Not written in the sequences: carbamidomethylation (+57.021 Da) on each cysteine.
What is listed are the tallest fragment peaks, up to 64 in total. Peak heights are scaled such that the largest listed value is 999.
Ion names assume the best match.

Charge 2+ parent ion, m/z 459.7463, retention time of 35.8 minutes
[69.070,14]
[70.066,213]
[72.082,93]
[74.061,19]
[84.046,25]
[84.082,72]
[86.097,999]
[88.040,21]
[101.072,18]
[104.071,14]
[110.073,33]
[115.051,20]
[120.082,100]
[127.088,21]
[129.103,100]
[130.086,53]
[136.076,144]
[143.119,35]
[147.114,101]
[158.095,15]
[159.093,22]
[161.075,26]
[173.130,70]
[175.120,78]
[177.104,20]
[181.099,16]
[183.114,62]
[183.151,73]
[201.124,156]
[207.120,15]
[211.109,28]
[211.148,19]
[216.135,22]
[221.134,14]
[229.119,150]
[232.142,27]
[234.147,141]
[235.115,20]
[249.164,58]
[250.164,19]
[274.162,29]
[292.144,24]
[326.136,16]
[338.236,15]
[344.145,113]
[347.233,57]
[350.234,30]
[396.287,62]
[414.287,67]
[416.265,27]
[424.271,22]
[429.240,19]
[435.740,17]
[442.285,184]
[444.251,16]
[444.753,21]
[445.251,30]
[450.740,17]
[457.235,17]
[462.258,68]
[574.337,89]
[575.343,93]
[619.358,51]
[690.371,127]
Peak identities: y1+ 147.11, y2+ 234.15, y3+ 347.23, y4+ 462.26, y5+ 575.34, y6+ 690.37, b2+ 229.12, b3+ 344.15, b4+ 457.24, y1-H2O+ 129.10, y1-NH3+ 130.09, y2-H2O+ 216.14, y4-H2O+ 444.25, b2-H2O+ 211.11, b3-H2O+ 326.14, a1+ 88.04, a2+ 201.12, a4+ 429.24, prec-H2O++ 450.74, imm K-NH3 84.08, imm L/I 86.10
Peptide call: (+27.99)-SLDLDISK 80%
Neutral mass: 917.478 Da

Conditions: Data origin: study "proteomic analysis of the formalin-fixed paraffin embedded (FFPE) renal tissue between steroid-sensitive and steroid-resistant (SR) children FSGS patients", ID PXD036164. Sample species: Homo sapiens. Conditions of this sample: material: kidney biopsy, formalin-fixed paraffin-embedded; clinical group: focal segmental glomerulosclerosis (children). The digestion used trypsin. The fragmentation method was HCD, and the measurements were made on Q Exactive HF.